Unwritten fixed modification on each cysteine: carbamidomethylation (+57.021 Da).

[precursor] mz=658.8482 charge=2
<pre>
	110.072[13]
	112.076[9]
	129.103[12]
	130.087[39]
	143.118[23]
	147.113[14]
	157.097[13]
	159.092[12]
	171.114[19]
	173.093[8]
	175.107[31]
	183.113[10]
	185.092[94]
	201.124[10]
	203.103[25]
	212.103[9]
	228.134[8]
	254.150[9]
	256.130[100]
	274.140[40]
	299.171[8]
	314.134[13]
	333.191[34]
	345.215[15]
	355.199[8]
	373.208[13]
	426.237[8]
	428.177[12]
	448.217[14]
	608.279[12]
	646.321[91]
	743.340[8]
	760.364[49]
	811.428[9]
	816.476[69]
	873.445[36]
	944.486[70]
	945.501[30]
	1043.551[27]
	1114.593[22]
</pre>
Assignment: TTAVAINPTDWK, probability 0.99
Elemental formula: C59H93N15O19
Calculated monoisotopic mass: 1315.6772 Da
Mass error: +3.5 ppm
Intensity explained: 82%
Taxon: Verticillium dahliae
Precursor neutral mass: 1315.682 Da
Order not shown by the fragments: P8-T9
Ion assignments:
129.103  y1-H2O
130.087  y1-NH3
143.118  int(AV-CO)
147.113  y1
159.092  imm. W
171.114  int(AV)
173.093  int(TA)
175.107  a2
185.092  b2-H2O
203.103  b2
212.103  int(NP)
228.134  int(IN)
256.130  b3-H2O
274.140  b3
299.171  int(AIN)
314.134  int(PTD)
333.191  y2
345.215  a4
355.199  b4-H2O
373.208  b4
426.237  b5-H2O
428.177  int(NPTD)
448.217  y3
646.321  y5
743.340  y6-NH3
760.364  y6
873.445  y7
944.486  y8
1043.551  y9
1114.593  y10

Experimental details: Organism of origin: Verticillium dahliae JR2. The sample: strain: JR2; material: mycelium; medium: potato dextrose medium; time: 72 h growth; extract: GFP-Trap affinity pull-down. Digested with trypsin. Instrument for these spectra: Q Exactive HF. Note that fragments of known charge are reported as if singly charged.